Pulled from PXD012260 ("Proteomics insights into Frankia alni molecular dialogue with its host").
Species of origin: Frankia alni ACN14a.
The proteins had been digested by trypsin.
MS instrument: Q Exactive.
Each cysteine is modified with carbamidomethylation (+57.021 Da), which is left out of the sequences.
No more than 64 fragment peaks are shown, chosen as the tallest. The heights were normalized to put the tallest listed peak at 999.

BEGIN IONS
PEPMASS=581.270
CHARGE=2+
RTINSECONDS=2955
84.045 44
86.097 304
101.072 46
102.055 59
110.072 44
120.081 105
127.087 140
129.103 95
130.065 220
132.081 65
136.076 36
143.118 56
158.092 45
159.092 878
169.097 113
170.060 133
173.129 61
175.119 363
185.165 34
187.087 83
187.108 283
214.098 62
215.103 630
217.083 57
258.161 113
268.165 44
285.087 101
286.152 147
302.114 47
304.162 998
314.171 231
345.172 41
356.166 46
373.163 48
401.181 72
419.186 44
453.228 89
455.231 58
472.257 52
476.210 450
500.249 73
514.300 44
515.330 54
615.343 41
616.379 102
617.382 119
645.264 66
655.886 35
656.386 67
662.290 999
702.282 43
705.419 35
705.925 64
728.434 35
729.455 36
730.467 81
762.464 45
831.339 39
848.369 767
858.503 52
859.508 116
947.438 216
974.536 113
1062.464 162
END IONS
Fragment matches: 84.045 [Imm-E-H2O], 102.055 [Imm-E], 158.092 [y1-NH3], 159.092 [Imm-W], 175.119 [y1], 187.108 [a2], 215.103 [b2], 286.152 [y2-H2O], 304.162 [y2], 314.171 [b3], 345.172 [int. WW-CO], 373.163 [int. WW], 401.181 [y3-H2O], 419.186 [y3], 472.257 [a4], 476.210 [y4], 500.249 [b4], 645.264 [y5-NH3], 662.290 [y5], 831.339 [y6-NH3], 848.369 [y6], 947.438 [y7], 1062.464 [y8]
Peptide call: VDVWWGDER, probability 0.99
PTMs: none | Theoretical neutral mass: 1160.5251 Da | Bonds covered: 8 of 8 | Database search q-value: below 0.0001 | Protein: 6-phosphogluconolactonase (devB, Q0RH15) | Measured neutral mass: 1160.525 Da | Residues the ladder does not order: none